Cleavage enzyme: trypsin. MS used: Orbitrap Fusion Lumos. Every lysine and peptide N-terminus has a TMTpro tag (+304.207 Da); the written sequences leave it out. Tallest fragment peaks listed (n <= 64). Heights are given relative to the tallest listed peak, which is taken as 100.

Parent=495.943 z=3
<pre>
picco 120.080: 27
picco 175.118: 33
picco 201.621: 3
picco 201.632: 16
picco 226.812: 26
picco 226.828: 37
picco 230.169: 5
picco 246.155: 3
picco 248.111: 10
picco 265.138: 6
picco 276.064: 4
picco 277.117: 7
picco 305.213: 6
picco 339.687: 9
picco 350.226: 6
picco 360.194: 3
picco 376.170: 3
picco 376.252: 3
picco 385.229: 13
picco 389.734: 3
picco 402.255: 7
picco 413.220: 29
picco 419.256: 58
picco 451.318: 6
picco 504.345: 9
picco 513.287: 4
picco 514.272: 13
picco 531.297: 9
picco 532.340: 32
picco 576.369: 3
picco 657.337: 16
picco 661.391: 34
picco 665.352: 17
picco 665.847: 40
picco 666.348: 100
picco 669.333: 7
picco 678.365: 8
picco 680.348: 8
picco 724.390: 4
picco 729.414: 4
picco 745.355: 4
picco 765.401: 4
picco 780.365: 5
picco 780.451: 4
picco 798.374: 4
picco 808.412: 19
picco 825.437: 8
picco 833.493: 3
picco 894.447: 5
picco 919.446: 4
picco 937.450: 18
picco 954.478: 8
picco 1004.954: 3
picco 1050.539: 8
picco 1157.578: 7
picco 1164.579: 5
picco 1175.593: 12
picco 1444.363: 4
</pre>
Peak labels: y1 (175.118), y3 (402.255), y3 2+ (201.632), y4 (531.297), y5 (678.365), y5 2+ (339.687), y6 (825.437), y6 2+ (413.220), y7 (954.478), b1 (419.256), b2 (532.340), y3-NH3 (385.229), y4-H2O (513.287), y4-NH3 (514.272), y6-NH3 (808.412), y7-NH3 (937.450), y8-NH3 (1050.539), a2 (504.345), EF internal (277.117), immonium F (120.080), tag ion (305.213)
Call: NIEFFEARR
Est. probability: 99%
Chemical formula: C61[13C]7H105N17[15N]2O18 | Measured neutral mass: 1484.807 Da